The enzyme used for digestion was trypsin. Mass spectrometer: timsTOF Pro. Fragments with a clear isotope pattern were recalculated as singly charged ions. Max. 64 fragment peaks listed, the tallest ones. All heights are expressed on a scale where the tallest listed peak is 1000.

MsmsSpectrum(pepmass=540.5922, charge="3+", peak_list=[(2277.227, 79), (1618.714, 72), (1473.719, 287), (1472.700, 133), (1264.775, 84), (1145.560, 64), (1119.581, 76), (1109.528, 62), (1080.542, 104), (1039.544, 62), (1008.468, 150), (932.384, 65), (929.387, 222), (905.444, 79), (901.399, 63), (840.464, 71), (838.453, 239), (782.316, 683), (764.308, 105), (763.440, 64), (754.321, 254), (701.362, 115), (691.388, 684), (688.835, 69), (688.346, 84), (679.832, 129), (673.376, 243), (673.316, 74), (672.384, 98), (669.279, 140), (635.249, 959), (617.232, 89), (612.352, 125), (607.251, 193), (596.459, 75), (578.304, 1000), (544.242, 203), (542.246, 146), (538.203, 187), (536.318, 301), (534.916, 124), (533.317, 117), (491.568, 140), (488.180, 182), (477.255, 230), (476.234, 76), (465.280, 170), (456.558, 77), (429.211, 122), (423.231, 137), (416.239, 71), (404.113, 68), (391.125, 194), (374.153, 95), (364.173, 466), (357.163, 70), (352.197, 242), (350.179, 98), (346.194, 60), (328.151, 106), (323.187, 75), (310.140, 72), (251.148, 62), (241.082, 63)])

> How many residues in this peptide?
Number of residues: 13.

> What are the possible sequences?
FPTEC[Carbamidomethyl]FFLTLHAH
Conf.: confident, 99%

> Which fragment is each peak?
251.148 = internal LH; 310.140 = internal PTE-H2O; 328.151 = internal PTE; 346.194 = y6^2; 352.197 = internal TLH; 364.173 = y3; 391.125 = internal TEC[Carbamidomethyl]; 423.231 = internal TLHA; 465.280 = internal LTLH; 477.255 = y4; 488.180 = internal PTEC[Carbamidomethyl]; 491.568 = y12^3; 534.916 = prec-NH3^3; 578.304 = y5; 607.251 = a5; 617.232 = b5-H2O; 635.249 = b5; 673.376 = y6-H2O; 691.388 = y6; 754.321 = a6; 764.308 = b6-H2O; 782.316 = b6; 838.453 = y7; 929.387 = b7; 1145.560 = y9; 1472.700 = y12